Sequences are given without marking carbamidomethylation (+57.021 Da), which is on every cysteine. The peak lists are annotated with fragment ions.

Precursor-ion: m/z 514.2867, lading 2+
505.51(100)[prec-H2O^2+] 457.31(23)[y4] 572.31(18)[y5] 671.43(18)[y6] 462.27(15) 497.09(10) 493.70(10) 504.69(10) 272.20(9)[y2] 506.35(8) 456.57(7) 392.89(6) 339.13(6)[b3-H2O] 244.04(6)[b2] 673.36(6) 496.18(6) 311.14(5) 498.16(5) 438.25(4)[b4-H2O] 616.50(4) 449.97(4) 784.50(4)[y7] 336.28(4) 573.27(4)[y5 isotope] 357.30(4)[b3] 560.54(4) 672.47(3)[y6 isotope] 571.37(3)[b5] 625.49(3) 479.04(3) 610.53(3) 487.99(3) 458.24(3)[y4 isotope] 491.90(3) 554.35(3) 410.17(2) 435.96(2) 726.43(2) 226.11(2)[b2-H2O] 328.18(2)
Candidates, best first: {"ENIVDGKPR": "confident"}
Mods: none
Elemental formula: C43H74N14O15
Calculated mass: 1026.5458 Da
Share of listed intensity explained: 62%
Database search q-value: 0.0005
Order not fixed by the main ion series: E1-N2, G6-K7, P8-R9

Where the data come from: Label-free quantitative proteomics of the free-living diazotroph Azotobacter chroococcum grown under nitrogen-fixing (diazotrophic) and/or phosphorus-mobilizing conditions. Cells were sampled at matched growth and consumption rates to compare proteome changes between conditions. The dataset was later reanalysed to test how statistical methods affect functional enrichment. Sample conditions: organism: Azotobacter chroococcum; strain: NCIMB 8003; material: cells. Digestion of the proteins employed trypsin. Fragmentation was carried out by CID, with Orbitrap Fusion as the instrument. MS2 resolution: low (0.5 m/z tolerance).